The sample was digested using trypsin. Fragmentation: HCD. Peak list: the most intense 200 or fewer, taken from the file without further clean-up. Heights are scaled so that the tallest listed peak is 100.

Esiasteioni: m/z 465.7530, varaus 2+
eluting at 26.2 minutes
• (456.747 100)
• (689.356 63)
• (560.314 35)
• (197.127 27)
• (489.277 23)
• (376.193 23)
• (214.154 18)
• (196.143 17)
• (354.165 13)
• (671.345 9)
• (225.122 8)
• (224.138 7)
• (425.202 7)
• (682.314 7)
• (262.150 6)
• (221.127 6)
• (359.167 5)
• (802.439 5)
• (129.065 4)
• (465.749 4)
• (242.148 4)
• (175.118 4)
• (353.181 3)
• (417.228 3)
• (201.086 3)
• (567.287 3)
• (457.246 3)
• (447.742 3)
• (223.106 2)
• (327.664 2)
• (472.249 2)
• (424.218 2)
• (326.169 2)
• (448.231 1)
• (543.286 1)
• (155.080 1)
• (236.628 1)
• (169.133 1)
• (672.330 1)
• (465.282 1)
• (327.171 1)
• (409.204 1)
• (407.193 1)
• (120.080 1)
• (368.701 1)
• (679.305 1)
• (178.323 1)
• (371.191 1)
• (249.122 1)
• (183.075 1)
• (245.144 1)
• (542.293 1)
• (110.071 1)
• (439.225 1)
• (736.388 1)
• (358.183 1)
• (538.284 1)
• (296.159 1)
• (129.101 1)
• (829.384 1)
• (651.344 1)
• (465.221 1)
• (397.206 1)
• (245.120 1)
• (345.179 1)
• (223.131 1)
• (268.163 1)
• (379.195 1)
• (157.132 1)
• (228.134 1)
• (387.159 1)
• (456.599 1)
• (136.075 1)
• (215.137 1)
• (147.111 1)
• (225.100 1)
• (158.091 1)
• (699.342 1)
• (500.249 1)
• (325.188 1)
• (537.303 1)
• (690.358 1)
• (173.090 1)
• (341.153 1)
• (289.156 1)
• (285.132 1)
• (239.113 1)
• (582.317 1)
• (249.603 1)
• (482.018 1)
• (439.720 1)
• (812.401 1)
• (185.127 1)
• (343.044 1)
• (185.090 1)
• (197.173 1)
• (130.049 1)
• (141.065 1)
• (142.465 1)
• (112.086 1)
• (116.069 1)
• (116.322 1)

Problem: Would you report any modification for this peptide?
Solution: Nope.

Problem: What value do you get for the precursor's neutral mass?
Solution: M = (m/z − 1.00728) × 2 = 929.491 Da.

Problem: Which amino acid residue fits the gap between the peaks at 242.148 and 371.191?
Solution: The step is 129.043; glutamate (E) has residue mass 129.043 and matches it.

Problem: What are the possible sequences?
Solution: QIEALNSR 0.99

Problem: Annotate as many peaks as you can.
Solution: y1 (175.118), y2 (262.150), y3 (376.193), y4 (489.277), y4++ (245.144), y5 (560.314), y6 (689.356), y6++ (345.179), y7 (802.439), b2 (242.148), b3 (371.191), y1-NH3 (158.091), y3-H2O (358.183), y3-NH3 (359.167), y4-NH3 (472.249), y4-NH3++ (236.628), y5-NH3 (543.286), y6-H2O (671.345), y6-NH3 (672.330), b2-H2O (224.138), b2-NH3 (225.122), b3-H2O (353.181), b3-NH3 (354.165), b4-H2O (424.218), b4-NH3 (425.202), b5-H2O (537.303), b5-NH3 (538.284), b6-H2O (651.344), a2 (214.154), precursor-H2O++ (456.747), precursor++ (465.749), internal-AL-CO (157.132), internal-EA-CO (173.090), internal-EA-H2O (183.075), internal-AL (185.127), internal-EA (201.086), internal-LN (228.134), immonium R-NH3 (112.086), precursor-H2O++ M+1 (457.246), y6 M+1 (690.358)